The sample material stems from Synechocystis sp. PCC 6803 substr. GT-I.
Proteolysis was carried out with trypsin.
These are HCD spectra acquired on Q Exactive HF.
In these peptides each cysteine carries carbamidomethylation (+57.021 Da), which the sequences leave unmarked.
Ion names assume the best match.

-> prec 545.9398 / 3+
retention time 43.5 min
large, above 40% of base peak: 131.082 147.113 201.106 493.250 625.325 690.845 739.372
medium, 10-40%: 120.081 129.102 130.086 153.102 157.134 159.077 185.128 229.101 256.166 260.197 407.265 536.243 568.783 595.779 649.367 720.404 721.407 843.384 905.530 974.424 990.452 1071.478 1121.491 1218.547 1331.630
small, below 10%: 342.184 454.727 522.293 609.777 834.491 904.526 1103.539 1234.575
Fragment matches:
y1 +K: 147.113
y2 +I: 260.197
y3 +F: 407.265
y4 +D: 522.293
y7++ +RDD: 454.727
y9++ +LD: 568.783
y10++ +L: 625.325
y11++ +M: 690.845
y12++ +P: 739.372
y12+++: 493.250
b2 +SA: 159.077
y1-H2O: 129.102
y1-NH3: 130.086
a2: 131.082
internal-PM-CO: 201.106
internal-PM: 229.101
internal-PML: 342.184
imm. F: 120.081
Putative peptide: SAPMLLDRDDDFIK
Estimated probability: 0.99
PTMs: none; Calculated monoisotopic mass: 1634.7974 Da; Bonds covered: 9 of 13; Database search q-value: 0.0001; Taxon: Synechocystis sp.
Likely interfering peptide: LAAIAYITPR [z=2] - b2 185.128, b3 256.166, y5 649.367, y6 720.404, y8 904.526